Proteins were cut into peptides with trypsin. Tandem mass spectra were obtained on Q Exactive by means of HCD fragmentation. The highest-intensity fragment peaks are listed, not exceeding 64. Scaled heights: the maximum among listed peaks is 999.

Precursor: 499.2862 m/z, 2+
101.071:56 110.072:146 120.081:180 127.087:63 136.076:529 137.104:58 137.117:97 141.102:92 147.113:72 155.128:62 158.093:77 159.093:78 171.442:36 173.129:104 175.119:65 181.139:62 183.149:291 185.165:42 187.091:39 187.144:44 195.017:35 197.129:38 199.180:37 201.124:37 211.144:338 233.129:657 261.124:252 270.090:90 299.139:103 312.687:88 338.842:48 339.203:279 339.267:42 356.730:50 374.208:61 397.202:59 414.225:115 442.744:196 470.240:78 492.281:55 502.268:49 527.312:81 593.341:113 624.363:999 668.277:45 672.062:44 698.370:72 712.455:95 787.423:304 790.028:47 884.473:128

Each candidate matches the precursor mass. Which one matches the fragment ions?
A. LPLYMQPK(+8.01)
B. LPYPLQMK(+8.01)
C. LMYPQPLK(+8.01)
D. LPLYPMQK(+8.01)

The answer is B.

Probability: 99%
Identified fragments: 101.071 (immonium Q); 136.076 (immonium Y); 137.117 (y(1)-H2O); 155.128 (y(1)); 183.149 (a(2)); 211.144 (b(2)); 233.129 (int(PY-CO)); 261.124 (int(PY)); 312.687 (y(5)^2); 339.203 (int(PLQ)); 374.208 (b(3)); 397.202 (y(3)-NH3); 414.225 (y(3)); 442.744 (y(7)^2); 470.240 (int(PLQM)); 502.268 (int(YPLQ)); 527.312 (y(4)); 624.363 (y(5)); 787.423 (y(6)); 884.473 (y(7))